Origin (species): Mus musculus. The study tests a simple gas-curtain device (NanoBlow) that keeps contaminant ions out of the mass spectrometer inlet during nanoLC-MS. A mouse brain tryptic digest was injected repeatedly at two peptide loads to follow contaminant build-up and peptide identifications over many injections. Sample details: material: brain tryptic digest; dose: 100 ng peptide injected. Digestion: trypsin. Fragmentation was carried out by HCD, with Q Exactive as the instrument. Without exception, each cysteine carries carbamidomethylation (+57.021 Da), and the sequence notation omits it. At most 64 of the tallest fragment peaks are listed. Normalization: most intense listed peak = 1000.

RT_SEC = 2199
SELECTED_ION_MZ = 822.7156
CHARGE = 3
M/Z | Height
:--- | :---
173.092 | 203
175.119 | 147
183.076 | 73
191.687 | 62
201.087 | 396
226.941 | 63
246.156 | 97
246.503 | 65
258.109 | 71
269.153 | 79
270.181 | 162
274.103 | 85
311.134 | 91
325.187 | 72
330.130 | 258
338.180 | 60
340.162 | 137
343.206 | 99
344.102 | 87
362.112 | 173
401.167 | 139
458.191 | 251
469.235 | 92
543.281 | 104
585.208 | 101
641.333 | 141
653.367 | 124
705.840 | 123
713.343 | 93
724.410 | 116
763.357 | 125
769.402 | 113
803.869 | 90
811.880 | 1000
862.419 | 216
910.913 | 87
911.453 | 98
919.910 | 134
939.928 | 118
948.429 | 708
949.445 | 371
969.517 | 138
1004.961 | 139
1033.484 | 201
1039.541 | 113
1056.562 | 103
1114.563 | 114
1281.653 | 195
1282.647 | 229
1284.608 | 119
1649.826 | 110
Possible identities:
#1 AEEAGIGDTPNQEDQAAGHVTQ(+0.98)AR, probability 75%
#2 AEEAGIGDTPN(+0.98)QEDQAAGHVTQAR, probability 10%
Fragment assignments (top candidate): 173.092 = a2, 175.119 = y1, 183.076 = b2-H2O, 201.087 = b2, 246.156 = y2, 258.109 = internal QE, 274.103 = internal GDT, 330.130 = b3, 340.162 = internal PNQ, 401.167 = b4, 458.191 = b5, 763.357 = y14++, 769.402 = y7, 811.880 = y15++, 910.913 = y17-H2O++, 919.910 = y17++, 939.928 = y18-NH3++, 948.429 = y18++, 1004.961 = y19++, 1033.484 = y20++, 1039.541 = y10